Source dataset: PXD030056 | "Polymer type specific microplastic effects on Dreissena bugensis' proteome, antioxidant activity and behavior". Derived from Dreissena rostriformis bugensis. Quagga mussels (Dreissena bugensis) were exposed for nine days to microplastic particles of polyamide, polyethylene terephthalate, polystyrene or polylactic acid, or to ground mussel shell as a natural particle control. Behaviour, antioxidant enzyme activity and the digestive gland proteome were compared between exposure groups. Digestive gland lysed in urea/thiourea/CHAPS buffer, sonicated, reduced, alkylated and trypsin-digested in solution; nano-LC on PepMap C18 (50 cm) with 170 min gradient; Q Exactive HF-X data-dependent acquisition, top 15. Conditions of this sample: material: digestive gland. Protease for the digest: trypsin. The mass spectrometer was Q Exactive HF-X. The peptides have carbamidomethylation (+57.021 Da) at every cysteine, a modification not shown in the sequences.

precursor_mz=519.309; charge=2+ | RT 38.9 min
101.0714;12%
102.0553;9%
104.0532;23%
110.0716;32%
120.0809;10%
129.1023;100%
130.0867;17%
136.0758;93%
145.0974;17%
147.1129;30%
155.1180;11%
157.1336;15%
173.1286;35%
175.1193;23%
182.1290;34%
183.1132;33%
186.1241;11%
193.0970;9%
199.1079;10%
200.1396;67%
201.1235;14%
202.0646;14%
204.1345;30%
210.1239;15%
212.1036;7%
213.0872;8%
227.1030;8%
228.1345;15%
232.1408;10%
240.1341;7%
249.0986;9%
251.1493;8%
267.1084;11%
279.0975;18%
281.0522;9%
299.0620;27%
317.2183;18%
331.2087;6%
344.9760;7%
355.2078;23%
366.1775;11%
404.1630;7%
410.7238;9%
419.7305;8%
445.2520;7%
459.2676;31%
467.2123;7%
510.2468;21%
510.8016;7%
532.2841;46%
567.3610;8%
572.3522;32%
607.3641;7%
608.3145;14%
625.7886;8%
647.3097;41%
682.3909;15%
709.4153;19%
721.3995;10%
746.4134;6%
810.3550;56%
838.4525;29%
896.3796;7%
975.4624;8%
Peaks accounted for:
mz,ion
147.1129,y_1 +K
204.1345,y_2 +G
317.2183,y_3 +L
567.3610,y_5 +HI
682.3909,y_6 +D
228.1345,b_2 +NL
608.3145,b_5 +KDH
721.3995,b_6 +I
129.1023,y_1-H2O
130.0867,y_1-NH3
186.1241,y_2-H2O
210.1239,b_2-H2O
200.1396,a_2
366.1775,int DHI
110.0716,immonium H
Putative peptide: NLKDHILGK (99%)
PTMs: none
Molecular formula: C46H80N14O13
Calculated monoisotopic mass: 1036.6029 Da
Intensity explained: 31%
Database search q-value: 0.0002
Residues whose order the peaks leave open: N1-L2